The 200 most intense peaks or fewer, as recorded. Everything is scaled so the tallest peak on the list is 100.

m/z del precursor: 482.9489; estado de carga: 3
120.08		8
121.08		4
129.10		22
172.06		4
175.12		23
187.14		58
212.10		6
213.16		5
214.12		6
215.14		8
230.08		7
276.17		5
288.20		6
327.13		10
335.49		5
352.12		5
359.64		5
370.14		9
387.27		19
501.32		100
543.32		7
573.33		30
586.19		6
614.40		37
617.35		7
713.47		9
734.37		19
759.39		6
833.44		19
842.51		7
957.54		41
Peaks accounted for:
* 120.08 = imm(F)
* 175.12 = y1
* 187.14 = a2
* 213.16 = internal VI
* 214.12 = internal NV
* 215.14 = b2
* 276.17 = internal FK
* 288.20 = y2
* 387.27 = y3
* 501.32 = y4
* 543.32 = y9^2+
* 614.40 = y5
* 713.47 = y6
* 734.37 = b6
* 833.44 = b7
* 842.51 = y7
* 957.54 = y8
Candidates, best first:
* TLFKDEVINVLR [0.99]
PTMs: none | Formula: C66H111N17O19 | Theoretical neutral mass: 1445.8242 Da | Error: +0.5 ppm | Intensity explained: 75% | Bond coverage: 10 of 11 | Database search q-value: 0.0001 | Neutral mass: 1445.825 Da

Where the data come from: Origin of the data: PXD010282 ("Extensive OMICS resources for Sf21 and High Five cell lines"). Species listed for the study: Spodoptera frugiperda and Trichoplusia ni. Sample conditions: strain: High Five; material: cells; extract: tryptic peptides, high pH reversed-phase prefractionated; method: MaxQuant Andromeda peak list, HCD FTMS. Cleaved with trypsin. The peak lists were processed by MaxQuant, which moves fragments of known charge to their 1+ m/z.